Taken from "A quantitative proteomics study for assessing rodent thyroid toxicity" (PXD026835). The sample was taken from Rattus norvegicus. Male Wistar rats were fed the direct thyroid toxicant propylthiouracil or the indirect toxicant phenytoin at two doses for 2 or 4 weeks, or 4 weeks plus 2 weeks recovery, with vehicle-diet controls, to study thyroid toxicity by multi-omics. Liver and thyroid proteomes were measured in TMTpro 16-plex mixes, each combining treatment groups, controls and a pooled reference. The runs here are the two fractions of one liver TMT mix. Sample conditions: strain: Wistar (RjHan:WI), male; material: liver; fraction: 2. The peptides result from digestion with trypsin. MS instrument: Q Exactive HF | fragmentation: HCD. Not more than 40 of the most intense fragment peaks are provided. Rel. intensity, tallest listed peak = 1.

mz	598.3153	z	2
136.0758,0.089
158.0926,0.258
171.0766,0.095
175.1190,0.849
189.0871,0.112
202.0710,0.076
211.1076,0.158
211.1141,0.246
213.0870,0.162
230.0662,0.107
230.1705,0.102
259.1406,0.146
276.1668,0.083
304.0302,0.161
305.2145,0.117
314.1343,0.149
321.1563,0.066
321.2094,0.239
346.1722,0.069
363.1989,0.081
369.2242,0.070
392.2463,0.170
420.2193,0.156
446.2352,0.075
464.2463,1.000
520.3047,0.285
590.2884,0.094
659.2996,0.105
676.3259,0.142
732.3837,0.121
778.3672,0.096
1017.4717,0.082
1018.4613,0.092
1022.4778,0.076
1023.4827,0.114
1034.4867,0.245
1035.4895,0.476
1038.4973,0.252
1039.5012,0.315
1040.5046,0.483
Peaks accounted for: 464.2463: y4+, 175.1190: y1+, 520.3047: b2+, 158.0926: y1-NH3+, 392.2463: b1+, 213.0870: int(PD), 314.1343: int(PDT), 259.1406: y2-NH3+, 676.3259: y6+, 732.3837: b4+, 305.2145: tag ion, 189.0871: int(TS), 659.2996: y6-NH3+, 171.0766: int(TS-H2O), 276.1668: y2+, 363.1989: y3+, 446.2352: y4-H2O+, 346.1722: y3-NH3+
Suggested sequence: [TMTpro]-SQPDTSTR (confident)
Molecular formula: C42[13C]7H83N13[15N]2O19
Monoisotopic mass: 1194.6165 Da
Cleavages seen: 6 of 7
From protein: FAD-linked sulfhydryl oxidase ALR (Gfer, Q63042)
Location: 149-156
Order taken from the database: P3-D4